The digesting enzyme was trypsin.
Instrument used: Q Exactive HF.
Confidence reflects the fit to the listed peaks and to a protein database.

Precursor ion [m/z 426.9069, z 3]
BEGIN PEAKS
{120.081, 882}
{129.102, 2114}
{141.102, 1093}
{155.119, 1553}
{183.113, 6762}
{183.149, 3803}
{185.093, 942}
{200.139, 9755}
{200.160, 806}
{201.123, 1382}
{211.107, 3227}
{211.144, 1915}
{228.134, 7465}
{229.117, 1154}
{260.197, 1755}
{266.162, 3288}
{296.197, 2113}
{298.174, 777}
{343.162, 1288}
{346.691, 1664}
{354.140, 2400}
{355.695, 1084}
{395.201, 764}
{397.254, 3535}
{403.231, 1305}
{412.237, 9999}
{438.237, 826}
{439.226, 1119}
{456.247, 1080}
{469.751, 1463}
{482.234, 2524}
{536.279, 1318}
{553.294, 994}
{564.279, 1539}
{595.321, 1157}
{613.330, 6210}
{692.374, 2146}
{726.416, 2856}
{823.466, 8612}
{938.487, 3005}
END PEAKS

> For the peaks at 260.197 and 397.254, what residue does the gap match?
The gap equals 137.057 and corresponds to histidine (H), which has a residue mass of 137.059.

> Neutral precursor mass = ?
First m/z − 1.00728, then × 3: 1277.699 Da.

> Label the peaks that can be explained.
y2 +KI at 260.197; y3 +H at 397.254; y5 +SE at 613.330; y6 +L at 726.416; y7 +P at 823.466; y7++ at 412.237; y8 +D at 938.487; y8++ at 469.751; b2 +LN at 228.134; b4 +ID at 456.247; b5 +P at 553.294; y5-H2O at 595.321; y7-H2O++ at 403.231; b2-NH3 at 211.107; b4-H2O at 438.237; b4-NH3 at 439.226; b5-NH3 at 536.279; a2 at 200.139; internal LS-H2O at 183.113; internal PL-CO at 183.149; internal LS at 201.123; internal PL at 211.144; internal ID at 229.117; internal HK at 266.162; internal PLS at 298.174; internal NID at 343.162; internal SEH at 354.140; internal EHK at 395.201; internal SEHK at 482.234; internal PLSEH at 564.279; internal PLSEHK at 692.374

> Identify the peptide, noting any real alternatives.
LNIDPLSEHKI (prob. 0.99)

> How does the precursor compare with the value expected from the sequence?
With a calculated m/z of 426.9066, the error comes to +0.7 ppm.